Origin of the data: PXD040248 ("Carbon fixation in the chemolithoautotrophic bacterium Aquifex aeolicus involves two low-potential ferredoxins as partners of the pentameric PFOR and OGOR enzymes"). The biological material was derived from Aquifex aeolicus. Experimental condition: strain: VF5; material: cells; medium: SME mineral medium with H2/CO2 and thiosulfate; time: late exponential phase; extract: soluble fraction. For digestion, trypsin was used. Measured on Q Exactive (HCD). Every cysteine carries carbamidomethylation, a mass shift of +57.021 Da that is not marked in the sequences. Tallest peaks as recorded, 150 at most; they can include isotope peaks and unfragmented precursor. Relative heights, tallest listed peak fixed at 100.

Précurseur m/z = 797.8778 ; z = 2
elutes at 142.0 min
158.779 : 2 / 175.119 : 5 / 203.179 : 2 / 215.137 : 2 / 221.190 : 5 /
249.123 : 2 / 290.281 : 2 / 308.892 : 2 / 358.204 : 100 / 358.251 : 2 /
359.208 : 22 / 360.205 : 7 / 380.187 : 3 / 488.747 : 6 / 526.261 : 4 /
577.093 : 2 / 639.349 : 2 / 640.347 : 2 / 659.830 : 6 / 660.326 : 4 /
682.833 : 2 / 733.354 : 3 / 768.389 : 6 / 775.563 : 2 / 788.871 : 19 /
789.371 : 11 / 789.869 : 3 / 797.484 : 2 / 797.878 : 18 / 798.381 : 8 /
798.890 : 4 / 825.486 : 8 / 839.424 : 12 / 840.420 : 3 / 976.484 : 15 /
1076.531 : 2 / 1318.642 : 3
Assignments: 175.119 (y1 +R), 526.261 (y4 +SYT), 639.349 (y5 +I), 768.389 (y6 +E), 839.424 (y7 +A), 976.484 (y8 +H), 488.747 (y8^2+), 1318.642 (y12), 659.830 (y12^2+), 733.354 (y13^2+ +F), 249.123 (a2), 788.871 (parent-18^2+), 797.878 (parent^2+), 660.326 (y12^2+ isotope), 789.371 (parent-18^2+ isotope), 789.869 (parent-18^2+ 2nd isotope), 798.381 (parent^2+ isotope), 840.420 (y7 isotope)
Ranked matches:
1. EFGGEVHAEISYTR - 0.99
Mass error: -0.8 ppm; Bond coverage: 8 of 13; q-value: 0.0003; Species: Aquifex aeolicus